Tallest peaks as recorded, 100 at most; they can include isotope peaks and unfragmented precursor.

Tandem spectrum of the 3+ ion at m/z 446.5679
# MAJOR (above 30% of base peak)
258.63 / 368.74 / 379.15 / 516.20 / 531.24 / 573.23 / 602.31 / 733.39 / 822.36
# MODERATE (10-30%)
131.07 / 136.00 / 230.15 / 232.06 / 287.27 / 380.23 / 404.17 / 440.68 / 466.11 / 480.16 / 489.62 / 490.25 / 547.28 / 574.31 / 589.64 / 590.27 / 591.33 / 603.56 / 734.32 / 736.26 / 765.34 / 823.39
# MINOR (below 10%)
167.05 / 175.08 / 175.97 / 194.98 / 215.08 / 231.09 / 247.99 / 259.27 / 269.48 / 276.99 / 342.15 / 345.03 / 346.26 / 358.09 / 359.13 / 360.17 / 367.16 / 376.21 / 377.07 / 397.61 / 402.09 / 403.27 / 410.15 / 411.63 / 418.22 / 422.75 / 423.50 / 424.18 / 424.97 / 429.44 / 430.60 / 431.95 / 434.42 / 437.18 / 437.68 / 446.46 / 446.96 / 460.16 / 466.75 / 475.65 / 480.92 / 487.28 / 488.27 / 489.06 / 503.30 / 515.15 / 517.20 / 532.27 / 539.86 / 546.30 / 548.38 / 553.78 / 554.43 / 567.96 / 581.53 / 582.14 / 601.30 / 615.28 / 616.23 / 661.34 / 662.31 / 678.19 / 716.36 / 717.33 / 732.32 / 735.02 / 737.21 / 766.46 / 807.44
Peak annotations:
136.00	Imm-Y
175.08	y1
232.06	y2
258.63	y4^2
287.27	y5^2
359.13	b1
368.74	y6^2
379.15	y3
380.23	y3 iso1
404.17	y7^2
440.68	precursor-H2O^3
460.16	b2
480.16	b7^2
490.25	y9^2
503.30	a3
516.20	y4
517.20	y4 iso1
531.24	b3
532.27	b3 iso1
573.23	y5
574.31	y5 iso1
602.31	b4
736.26	y6
737.21	y6 iso1
765.34	b5
766.46	b5 iso1
822.36	b6
823.39	b6 iso1
What it could be:
1. (+229.16)-ETAAYGHFGR - 99%
Theoretical neutral mass: 1336.6727 Da; Precursor error: +6.9 ppm; Backbone bonds with an ion: 9 of 9; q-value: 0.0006; Protein match: S-adenosylmethionine synthase (metK, P0A819); Residues: 354-363; Species: Escherichia coli; Observed mass: 1336.682 Da; Stretches of unproven order: none

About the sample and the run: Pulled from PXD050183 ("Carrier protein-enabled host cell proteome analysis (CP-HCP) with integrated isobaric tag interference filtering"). organism=Escherichia coli. Sample conditions: strain: DH5-alpha; material: cell lysate digest; medium: LB broth. Digestion was done with trypsin. Data were collected with CID fragmentation on Orbitrap Fusion. Fragment tolerance: 0.5 m/z.